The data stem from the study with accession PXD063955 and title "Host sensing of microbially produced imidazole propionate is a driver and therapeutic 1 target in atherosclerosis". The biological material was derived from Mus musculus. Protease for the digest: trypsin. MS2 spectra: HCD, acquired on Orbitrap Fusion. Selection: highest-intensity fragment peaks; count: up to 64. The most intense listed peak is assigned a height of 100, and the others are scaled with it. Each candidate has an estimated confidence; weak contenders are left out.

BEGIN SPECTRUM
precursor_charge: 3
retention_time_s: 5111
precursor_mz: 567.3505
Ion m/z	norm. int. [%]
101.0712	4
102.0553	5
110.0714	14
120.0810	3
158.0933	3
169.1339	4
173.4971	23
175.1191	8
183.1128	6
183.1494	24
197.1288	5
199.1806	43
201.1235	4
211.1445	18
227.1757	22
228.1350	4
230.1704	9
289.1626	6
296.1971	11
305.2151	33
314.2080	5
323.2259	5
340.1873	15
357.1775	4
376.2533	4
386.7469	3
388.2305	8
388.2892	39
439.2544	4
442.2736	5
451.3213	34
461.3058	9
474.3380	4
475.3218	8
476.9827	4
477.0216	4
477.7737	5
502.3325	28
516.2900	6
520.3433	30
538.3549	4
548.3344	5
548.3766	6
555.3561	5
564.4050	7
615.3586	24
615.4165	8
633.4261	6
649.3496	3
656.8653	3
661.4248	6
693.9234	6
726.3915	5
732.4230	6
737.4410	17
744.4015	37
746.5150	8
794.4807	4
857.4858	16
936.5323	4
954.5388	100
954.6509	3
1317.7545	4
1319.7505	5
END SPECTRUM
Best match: ILSK[+304.2071]PIEVQVGGR (prob. 0.99)
Chemical formula: C70[13C]7H135N19[15N]2O21
Explained intensity: 69%
Protein: Probable ATP-dependent RNA helicase DDX46 (Ddx46, Q569Z5)
Residues: 574-586
Species: Mus musculus
Order not fixed by the main ion series: none
Peaks accounted for: 101.0712 is imm Q, 102.0553 is imm E, 158.0933 is y1-NH3, 175.1191 is y1, 183.1128 is int LS-H2O, 183.1494 is int PI-CO, 199.1806 is a2, 201.1235 is int LS, 211.1445 is int PI, 227.1757 is b2, 228.1350 is int VQ, 289.1626 is y3, 296.1971 is b3-H2O, 305.2151 is tag ion, 314.2080 is b3, 340.1873 is int PIE, 357.1775 is int EVQ, 388.2305 is y4, 439.2544 is int PIEV, 477.7737 is y9(2+), 502.3325 is int SK[+304.2071]-H2O, 516.2900 is y5, 520.3433 is int SK[+304.2071], 615.3586 is y6, 615.4165 is int LSK[+304.2071]-H2O, 633.4261 is int LSK[+304.2071], 693.9234 is y10(2+), 726.3915 is y7-H2O, 737.4410 is y11(2+), 744.4015 is y7, 746.5150 is b4, 857.4858 is y8, 936.5323 is y9-H2O, 954.5388 is y9